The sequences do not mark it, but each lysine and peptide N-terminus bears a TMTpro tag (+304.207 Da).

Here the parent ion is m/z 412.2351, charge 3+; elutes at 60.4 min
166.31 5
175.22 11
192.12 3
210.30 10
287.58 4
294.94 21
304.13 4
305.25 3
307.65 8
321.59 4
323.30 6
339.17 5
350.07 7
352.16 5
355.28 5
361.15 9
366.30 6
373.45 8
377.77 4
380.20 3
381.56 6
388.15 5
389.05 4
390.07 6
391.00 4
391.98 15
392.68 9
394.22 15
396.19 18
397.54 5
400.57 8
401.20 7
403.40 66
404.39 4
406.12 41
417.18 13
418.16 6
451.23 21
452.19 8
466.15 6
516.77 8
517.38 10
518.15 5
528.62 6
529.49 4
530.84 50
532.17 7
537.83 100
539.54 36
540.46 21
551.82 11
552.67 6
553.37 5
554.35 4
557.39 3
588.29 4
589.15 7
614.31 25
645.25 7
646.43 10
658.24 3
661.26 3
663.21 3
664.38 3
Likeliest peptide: NAVGVSMPR [40%] or VGAEGRWR [15%]
Peak assignments (best match): y1 +R 175.22, y3 +MP 403.40, b6^2 417.18, b8^2 +MP 530.84, y6 or b4 646.43, y3+i 404.39

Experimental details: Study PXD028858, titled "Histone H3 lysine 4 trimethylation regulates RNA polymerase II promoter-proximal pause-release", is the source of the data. Organism: Mus musculus. Conditions of this sample: strain: E14 embryonic stem cells, DPY30-mAID; material: cells; extract: immunoprecipitate; mixed conditions: vehicle (DMSO) 0 h and auxin 8 h; anti-RNA polymerase II and IgG control pull-downs. The enzyme used for digestion was trypsin. The mass spectrometer used was Orbitrap Fusion Lumos, with CID as the fragmentation method. MS2 resolution: low (0.5 m/z tolerance).